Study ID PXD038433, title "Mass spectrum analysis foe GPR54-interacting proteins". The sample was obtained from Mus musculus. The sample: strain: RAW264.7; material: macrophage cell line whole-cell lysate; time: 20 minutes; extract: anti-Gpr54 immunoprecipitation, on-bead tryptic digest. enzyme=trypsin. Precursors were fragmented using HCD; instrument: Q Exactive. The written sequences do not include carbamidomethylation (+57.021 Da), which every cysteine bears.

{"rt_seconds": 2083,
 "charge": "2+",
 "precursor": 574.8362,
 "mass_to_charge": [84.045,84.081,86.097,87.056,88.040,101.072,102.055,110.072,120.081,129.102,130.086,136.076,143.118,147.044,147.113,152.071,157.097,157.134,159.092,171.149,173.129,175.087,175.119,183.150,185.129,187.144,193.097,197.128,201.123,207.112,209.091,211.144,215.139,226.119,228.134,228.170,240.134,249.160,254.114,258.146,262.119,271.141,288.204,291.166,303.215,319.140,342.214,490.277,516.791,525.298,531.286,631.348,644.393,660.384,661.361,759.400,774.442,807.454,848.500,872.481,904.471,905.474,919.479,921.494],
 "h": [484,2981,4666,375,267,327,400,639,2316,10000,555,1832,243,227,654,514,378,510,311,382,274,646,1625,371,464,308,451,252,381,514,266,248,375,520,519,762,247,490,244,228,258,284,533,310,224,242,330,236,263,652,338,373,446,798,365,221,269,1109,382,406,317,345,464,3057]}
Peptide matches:
- VKNFGIW[Oxidation]LR (0.90)
Modifications: oxidation on W7; Monoisotopic mass: 1147.6502 Da; Precursor error: +6.6 ppm; Share of listed intensity explained: 43%; Bonds covered: 7 of 8; Source protein: Large ribosomal subunit protein eL20 (Rpl18a, P62717); Position in protein: 75-83; Order taken from the database: G5-I6
Explained peaks:
imm(L/I)	86.097
y7	921.494
imm(K-NH3)	84.081
imm(F)	120.081
y1	175.119
y6	807.454
y5	660.384
b2	228.170
y8^2	525.298
y2	288.204
imm(N)	87.056
y7-NH3 M+1	905.474
b3	342.214
y7-NH3	904.471
imm(W)	159.092
y8-NH3^2	516.791
b2-NH3	211.144
internal-NFG	319.140
y3	490.277